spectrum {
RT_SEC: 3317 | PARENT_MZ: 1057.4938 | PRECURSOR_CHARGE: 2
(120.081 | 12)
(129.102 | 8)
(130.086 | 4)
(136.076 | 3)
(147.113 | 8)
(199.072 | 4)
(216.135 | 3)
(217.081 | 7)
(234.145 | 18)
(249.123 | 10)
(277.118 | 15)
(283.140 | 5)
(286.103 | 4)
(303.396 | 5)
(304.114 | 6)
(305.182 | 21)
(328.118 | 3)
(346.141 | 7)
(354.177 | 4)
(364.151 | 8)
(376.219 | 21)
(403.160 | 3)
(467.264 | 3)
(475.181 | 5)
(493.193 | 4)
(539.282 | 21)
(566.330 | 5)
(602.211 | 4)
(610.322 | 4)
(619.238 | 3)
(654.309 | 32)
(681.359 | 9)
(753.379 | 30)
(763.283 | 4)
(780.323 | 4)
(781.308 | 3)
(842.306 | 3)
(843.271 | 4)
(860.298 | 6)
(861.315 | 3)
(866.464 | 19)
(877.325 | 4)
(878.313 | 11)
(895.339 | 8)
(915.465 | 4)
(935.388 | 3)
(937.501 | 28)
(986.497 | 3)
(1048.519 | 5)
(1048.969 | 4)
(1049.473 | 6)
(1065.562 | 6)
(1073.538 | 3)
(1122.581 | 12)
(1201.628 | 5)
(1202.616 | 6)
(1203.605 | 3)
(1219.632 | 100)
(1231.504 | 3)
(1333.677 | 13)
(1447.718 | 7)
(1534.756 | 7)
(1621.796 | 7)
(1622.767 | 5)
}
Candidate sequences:
- FESESSNNPGQAIVDYAASK (prob. 0.99)
Chemical formula: C90H136N24O35; Calculated monoisotopic mass: 2112.9600 Da; Bond coverage: 18 of 19
Marked peaks: y1 +K = 147.113 | y2 +S = 234.145 | y3 +A = 305.182 | y4 +A = 376.219 | y5 +Y = 539.282 | y6 +D = 654.309 | y7 +V = 753.379 | y8 +I = 866.464 | y9 +A = 937.501 | y10 +Q = 1065.562 | y11 +G = 1122.581 | y12 +P = 1219.632 | y12²⁺ = 610.322 | y13 +N = 1333.677 | y14 +N = 1447.718 | y15 +S = 1534.756 | y16 +S = 1621.796 | b2 +FE = 277.118 | b3 +S = 364.151 | b4 +E = 493.193 | b7 +SSN = 781.308 | b8 +N = 895.339 | y1-H2O = 129.102 | y1-NH3 = 130.086 | y2-H2O = 216.135 | y12-H2O = 1201.628 | y12-NH3 = 1202.616 | b3-H2O = 346.141 | b4-H2O = 475.181 | b7-H2O = 763.283 | b8-H2O = 877.325 | b8-NH3 = 878.313 | a2 = 249.123 | precursor-NH3²⁺ = 1048.969 | internal ES-H2O = 199.072 | internal ES = 217.081 | internal PGQ = 283.140 | internal SES-H2O = 286.103 | internal SES = 304.114 | internal PGQA = 354.177 | internal SSNN = 403.160 | internal PGQAI = 467.264 | internal PGQAIV = 566.330 | immonium F = 120.081 | immonium Y = 136.076 | precursor-NH3²⁺ M+1 = 1049.473

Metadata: Proteins were cut into peptides with trypsin. MS2 fragmentation method: HCD.